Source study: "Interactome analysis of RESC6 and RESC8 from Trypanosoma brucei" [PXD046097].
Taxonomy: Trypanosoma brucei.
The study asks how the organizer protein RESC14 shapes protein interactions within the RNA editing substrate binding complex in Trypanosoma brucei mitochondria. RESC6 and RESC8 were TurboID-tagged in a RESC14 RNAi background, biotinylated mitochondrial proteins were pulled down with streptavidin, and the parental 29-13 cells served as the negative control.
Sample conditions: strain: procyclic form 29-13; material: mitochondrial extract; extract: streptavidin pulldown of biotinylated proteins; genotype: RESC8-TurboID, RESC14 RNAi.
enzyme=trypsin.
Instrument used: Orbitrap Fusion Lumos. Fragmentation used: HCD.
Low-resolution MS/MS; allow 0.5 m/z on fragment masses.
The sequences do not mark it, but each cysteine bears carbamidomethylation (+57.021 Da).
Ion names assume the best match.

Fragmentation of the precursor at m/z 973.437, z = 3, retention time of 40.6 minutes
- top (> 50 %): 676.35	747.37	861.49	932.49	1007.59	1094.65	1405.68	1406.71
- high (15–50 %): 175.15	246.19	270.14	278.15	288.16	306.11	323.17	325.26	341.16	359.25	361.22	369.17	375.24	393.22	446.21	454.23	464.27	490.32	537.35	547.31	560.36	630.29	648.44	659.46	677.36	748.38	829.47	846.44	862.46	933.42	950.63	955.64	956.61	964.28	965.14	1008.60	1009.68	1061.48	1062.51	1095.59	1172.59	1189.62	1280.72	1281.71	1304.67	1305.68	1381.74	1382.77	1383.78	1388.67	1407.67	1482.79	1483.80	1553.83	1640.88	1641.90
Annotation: 175.15 [y1 +R]; 361.22 [y3 +GE]; 490.32 [y4 +E]; 676.35 [y6 +GE]; 747.37 [y7 +A]; 861.49 [y8 +N]; 932.49 [y9 +A]; 1061.48 [y10 +E]; 1189.62 [y11 +Q]; 1304.67 [y12 +D]; 1405.68 [y13 +T]; 288.16 [b3 +ESA]; 846.44 [b8]; 1172.59 [y11-NH3]; 1388.67 [y13-NH3]; 270.14 [b3-H2O]; 369.17 [b4-H2O]; 829.47 [b8-NH3]; 359.25 [a4 or b7++]; 677.36 [y6 isotope]; 748.38 [y7 isotope]; 862.46 [y8 isotope]; 933.42 [y9 isotope]; 1062.51 [y10 isotope]; 1305.68 [y12 isotope]; 1406.71 [y13 isotope]
Top hit: ESAVESNEPVQETITDQEANAGEEGER [very high, 99%]
Modified residues: none
Chemical formula: C116H184N34O54
Theoretical neutral mass: 2917.2697 Da
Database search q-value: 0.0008
Species: Trypanosoma brucei
Precursor neutral mass: 2917.289 Da
Stretches of unproven order: E1-A3, V4-E8, P9-I14, G22-E23, G25-E26